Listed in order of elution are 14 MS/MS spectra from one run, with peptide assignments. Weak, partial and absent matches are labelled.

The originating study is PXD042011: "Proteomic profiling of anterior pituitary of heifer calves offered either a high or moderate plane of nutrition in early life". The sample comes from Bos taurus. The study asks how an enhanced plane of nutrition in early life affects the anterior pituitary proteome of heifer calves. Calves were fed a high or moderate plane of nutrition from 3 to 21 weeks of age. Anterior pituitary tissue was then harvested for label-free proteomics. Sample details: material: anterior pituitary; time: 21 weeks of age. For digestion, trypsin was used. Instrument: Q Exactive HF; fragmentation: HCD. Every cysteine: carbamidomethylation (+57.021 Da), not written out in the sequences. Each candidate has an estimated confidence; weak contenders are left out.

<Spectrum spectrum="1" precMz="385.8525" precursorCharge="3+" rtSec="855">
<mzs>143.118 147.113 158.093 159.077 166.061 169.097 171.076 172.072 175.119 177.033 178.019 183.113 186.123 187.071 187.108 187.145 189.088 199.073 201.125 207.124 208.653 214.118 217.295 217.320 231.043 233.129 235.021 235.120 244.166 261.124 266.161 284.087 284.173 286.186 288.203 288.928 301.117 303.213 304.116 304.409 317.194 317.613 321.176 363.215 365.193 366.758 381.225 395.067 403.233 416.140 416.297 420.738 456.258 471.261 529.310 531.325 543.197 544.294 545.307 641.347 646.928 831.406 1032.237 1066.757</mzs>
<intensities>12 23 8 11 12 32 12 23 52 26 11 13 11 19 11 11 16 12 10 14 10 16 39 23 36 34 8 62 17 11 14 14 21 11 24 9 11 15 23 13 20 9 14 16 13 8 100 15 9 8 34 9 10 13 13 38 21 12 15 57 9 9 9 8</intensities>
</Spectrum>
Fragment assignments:
- y1, 147.113
- a2, 186.123
- b2, 214.118
- y2-18, 266.161
- y2, 284.173
- internal NGE, 301.117
- y5(2+), 321.176
- y3-18, 363.215
- y3, 381.225
- internal NGED, 416.140
- y4, 544.294
- y5, 641.347
Peptide candidates:
- VNGEDPYPHK 99%

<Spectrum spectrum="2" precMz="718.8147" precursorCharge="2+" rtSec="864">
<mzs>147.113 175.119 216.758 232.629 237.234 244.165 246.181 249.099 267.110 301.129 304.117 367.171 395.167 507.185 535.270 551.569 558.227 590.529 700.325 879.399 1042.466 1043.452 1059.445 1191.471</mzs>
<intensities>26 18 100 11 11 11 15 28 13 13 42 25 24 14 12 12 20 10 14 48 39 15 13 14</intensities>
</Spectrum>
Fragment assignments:
- y1, 175.119
- a4, 367.171
- b4, 395.167
- y4, 535.270
- b5, 558.227
- y7, 879.399
- y8, 1042.466
Peptide candidates:
- AADHYSEQMTQR 90%

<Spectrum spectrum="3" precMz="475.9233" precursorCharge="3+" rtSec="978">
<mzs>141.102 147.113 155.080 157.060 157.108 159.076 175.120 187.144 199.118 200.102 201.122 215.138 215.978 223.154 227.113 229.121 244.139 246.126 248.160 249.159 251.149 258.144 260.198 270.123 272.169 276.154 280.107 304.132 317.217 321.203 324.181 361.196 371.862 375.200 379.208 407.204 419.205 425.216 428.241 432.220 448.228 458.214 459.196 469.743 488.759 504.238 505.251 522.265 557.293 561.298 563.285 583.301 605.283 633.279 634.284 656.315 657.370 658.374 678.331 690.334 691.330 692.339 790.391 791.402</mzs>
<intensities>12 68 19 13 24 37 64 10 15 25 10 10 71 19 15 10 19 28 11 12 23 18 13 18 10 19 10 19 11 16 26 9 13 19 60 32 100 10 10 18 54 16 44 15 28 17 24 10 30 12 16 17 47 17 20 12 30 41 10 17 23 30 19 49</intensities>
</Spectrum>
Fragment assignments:
- y1-18, 157.108
- y1, 175.120
- b3, 200.102
- y6(2+), 324.181
- y4-17, 428.241
- y8(2+), 432.220
- y9(2+), 488.759
- y10(2+), 557.293
Peptide candidates:
- AGALHITDTTGGRR 90%

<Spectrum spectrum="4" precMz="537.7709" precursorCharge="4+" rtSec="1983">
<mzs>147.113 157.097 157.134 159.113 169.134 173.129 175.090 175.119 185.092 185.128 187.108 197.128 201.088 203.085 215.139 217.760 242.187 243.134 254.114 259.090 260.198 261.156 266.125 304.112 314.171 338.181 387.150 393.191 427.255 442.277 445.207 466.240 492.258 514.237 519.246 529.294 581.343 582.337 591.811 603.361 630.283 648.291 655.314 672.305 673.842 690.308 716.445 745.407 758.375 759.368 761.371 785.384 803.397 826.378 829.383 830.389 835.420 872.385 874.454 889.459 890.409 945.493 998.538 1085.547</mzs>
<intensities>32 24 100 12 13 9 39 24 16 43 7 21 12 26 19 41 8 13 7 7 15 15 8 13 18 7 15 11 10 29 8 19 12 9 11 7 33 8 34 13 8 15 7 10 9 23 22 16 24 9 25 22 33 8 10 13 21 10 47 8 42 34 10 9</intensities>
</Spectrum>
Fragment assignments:
- y1, 147.113
- a2, 157.097
- b2, 185.092
- y2-18, 242.187
- y2, 260.198
- internal SHL, 338.181
- internal PSSD, 387.150
- internal PPSY, 445.207
- b5-18, 514.237
- y5, 581.343
- y11(2+), 591.811
- b7-18, 672.305
- b7, 690.308
- b8-18, 785.384
- b8, 803.397
- y9, 998.538
- y10, 1085.547
Peptide candidates:
- SPPSYSALYPSSDSKPSHLK 90%
Further peaks fit a co-eluting peptide: AIEIEEENK, 2+, precursor 537.77. Ions: b2 185.128, y2 261.156, b3 314.171, b4 427.255, y6 761.371, y7 890.409

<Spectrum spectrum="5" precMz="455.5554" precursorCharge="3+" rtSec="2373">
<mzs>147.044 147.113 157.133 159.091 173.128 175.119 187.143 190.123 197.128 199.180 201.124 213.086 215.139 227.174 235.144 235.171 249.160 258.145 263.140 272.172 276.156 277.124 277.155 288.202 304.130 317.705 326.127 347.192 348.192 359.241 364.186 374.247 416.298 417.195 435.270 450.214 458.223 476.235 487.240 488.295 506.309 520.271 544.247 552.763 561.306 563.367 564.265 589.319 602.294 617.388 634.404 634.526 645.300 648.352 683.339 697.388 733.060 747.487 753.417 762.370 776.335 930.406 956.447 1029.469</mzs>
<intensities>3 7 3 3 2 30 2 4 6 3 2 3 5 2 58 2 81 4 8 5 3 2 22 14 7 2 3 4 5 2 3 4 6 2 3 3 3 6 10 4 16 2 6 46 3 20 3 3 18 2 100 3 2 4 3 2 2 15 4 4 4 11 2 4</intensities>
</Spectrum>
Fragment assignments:
- y1, 147.113
- y2-18, 258.145
- y2, 276.156
- y3, 347.192
- b3, 417.195
- y4-18, 458.223
- y4, 476.235
- b4, 564.265
- y5, 589.319
- b6, 776.335
Peptide candidates:
- MERFPDLEAEK 90%

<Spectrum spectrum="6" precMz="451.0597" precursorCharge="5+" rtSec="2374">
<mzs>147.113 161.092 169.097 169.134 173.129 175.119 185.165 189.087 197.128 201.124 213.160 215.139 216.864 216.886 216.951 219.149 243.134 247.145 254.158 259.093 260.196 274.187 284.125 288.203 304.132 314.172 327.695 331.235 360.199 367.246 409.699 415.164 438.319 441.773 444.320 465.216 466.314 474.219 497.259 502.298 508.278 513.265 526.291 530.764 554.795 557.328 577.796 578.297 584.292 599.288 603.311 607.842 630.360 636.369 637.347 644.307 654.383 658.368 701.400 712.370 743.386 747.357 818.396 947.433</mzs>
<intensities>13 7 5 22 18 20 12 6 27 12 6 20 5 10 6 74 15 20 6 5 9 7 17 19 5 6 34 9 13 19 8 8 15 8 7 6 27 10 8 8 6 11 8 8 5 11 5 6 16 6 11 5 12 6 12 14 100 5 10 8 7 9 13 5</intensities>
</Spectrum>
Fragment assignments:
- y1, 175.119
- b2, 254.158
- y2, 274.187
- b3, 367.246
- a4, 438.319
- b4, 466.314
- y10(2+), 607.842
- y5, 637.347
- y11(2+), 658.368
Peptide candidates:
- RPLVIEEVTPRPVQPHEVR 90%

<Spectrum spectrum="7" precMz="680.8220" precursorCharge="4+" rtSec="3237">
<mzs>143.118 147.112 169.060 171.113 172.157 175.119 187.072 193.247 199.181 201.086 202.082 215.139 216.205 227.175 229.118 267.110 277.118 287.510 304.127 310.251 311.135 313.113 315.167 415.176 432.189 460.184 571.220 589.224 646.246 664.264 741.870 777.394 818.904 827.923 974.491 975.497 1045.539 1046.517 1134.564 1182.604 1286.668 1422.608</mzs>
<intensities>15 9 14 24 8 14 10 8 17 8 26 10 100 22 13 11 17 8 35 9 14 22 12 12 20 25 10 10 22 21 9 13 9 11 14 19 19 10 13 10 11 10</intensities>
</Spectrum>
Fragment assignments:
- y1, 147.112
- b2-18, 169.060
- b2, 187.072
- internal GSG, 202.082
- b4-18, 313.113
- b5-18, 460.184
- b6-18, 589.224
- b7-18, 646.246
- b7, 664.264
- y12(2+), 741.870
- y13(2+), 777.394
- y14-18(2+), 818.904
- y14(2+), 827.923
- y9, 1182.604
Peptide candidates:
- EGSGFEGLDSSTANSVELEELRHEK 90%

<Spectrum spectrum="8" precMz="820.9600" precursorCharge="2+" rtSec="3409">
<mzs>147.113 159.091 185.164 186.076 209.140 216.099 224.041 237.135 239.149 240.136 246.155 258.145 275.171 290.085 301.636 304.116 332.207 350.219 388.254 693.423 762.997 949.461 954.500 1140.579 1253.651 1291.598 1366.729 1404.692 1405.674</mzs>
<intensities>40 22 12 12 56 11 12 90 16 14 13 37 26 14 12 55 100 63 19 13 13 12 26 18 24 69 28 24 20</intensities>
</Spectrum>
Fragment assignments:
- y1, 147.113
- immonium W, 159.091
- y2-17, 258.145
- y2, 275.171
- y3, 388.254
- b8, 954.500
- b9, 1140.579
- b10, 1253.651
Peptide candidates:
- LLDRNNEVWLIQK 90%

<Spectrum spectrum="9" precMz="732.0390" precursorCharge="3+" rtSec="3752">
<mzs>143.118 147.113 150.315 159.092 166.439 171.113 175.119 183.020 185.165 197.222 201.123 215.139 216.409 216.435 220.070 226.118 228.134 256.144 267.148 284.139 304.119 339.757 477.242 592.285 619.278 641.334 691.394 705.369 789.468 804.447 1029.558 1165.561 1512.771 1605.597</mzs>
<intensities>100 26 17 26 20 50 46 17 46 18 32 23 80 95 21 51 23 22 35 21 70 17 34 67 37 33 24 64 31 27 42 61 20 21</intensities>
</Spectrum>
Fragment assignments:
- a2, 143.118
- b2, 171.113
- y1, 175.119
- y5, 592.285
- y6, 705.369
- y7, 804.447
- y9, 1029.558
- b10, 1165.561
- y13, 1512.771
Peptide candidates:
- AVVQFHPEQEPQVLSCIGR 90%

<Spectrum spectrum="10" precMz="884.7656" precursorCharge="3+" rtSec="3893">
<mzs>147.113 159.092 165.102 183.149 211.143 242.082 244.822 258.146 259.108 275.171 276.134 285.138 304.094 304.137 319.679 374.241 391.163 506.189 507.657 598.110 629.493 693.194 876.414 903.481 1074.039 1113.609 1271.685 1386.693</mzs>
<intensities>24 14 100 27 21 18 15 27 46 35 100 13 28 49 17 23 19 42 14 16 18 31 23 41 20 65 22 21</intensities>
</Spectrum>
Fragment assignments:
- y1, 147.113
- internal PL-28, 183.149
- internal PL, 211.143
- y2-17, 258.146
- b2-17, 259.108
- y2, 275.171
- b2, 276.134
- y3, 374.241
- b3, 391.163
- b4, 506.189
- y8, 903.481
- y20(2+), 1074.039
- y10, 1113.609
- y12, 1271.685
- y13, 1386.693
Peptide candidates:
- FQDDPDGLHQLDGTPLTAEDIVQK 90%

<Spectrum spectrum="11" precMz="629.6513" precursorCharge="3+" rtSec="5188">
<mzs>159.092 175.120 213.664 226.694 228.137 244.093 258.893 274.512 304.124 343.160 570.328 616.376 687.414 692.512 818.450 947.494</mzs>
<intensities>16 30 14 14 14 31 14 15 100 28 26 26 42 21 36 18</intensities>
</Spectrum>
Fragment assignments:
- y1, 175.120
- b2, 244.093
- b3, 343.160
- y5, 616.376
- y6, 687.414
- y7, 818.450
- y8, 947.494
Peptide candidates:
- NEVQNLNQEMASLLQR 90%

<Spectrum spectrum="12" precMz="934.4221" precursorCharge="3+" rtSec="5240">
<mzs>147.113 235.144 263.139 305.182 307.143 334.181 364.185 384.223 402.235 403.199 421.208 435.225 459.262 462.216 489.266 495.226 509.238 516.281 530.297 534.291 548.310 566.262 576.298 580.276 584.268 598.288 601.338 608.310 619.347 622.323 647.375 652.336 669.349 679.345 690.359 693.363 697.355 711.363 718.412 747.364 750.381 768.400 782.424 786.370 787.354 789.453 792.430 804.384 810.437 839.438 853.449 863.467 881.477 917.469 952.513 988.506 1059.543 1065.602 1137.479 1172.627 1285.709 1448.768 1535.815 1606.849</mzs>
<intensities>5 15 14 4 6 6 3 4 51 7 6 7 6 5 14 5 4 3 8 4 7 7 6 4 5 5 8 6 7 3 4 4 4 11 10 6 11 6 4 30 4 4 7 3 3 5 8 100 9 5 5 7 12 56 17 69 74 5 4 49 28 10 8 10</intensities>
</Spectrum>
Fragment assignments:
- y1, 147.113
- y2, 307.143
- b3, 462.216
- y9, 1137.479
Peptide candidates:
- FWQIQSCSALTGEGVQDGMNWVCK 60%

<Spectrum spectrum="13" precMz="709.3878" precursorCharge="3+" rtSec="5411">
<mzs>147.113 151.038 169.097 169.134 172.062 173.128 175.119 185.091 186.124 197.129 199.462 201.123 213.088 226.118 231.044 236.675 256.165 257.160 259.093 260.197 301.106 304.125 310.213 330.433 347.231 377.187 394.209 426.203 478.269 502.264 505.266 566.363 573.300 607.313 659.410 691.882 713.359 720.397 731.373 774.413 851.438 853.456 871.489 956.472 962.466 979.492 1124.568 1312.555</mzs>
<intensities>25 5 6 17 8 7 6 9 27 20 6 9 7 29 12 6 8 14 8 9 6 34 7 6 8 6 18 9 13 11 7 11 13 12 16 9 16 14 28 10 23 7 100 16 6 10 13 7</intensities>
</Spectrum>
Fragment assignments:
- y1, 147.113
- b2, 169.097
- y2, 260.197
- y3, 347.231
- internal PSFGI, 502.264
- b6, 573.300
- y6, 659.410
- b8-18, 713.359
- b8, 731.373
- y8, 871.489
- b12-18, 1124.568
Peptide candidates:
- APSFGISAPQVSIPDVNVSLK 90%

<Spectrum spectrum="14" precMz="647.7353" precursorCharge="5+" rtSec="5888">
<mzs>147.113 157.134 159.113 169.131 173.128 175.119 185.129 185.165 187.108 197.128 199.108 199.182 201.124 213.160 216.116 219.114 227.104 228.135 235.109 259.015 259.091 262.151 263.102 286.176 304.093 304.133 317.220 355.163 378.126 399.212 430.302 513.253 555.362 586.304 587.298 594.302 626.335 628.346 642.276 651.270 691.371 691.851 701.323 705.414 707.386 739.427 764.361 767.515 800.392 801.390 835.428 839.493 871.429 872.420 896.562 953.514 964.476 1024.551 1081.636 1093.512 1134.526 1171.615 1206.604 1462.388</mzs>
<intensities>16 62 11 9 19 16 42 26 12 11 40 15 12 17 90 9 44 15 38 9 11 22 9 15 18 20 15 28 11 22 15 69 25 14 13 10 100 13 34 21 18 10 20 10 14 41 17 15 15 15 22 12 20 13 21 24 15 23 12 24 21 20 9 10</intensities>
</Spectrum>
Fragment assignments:
- a2, 157.134
- y1, 175.119
- b2, 185.129
- y2, 262.151
- internal PEQ, 355.163
- y3, 399.212
- y4, 513.253
- y5, 626.335
- internal PEQTAD, 642.276
- y6, 739.427
- y8, 953.514
- y9, 1024.551
- y10, 1171.615
Peptide candidates:
- LAPEQTADGRPWTYHLVQFADVLLNHSR 90%
Further peaks fit a co-eluting peptide: QRPPDLVDFAVDYFTR, 3+, precursor 647.00. Ions: b5 594.302, y5 701.323, b6 707.386, y6 800.392, y7 871.429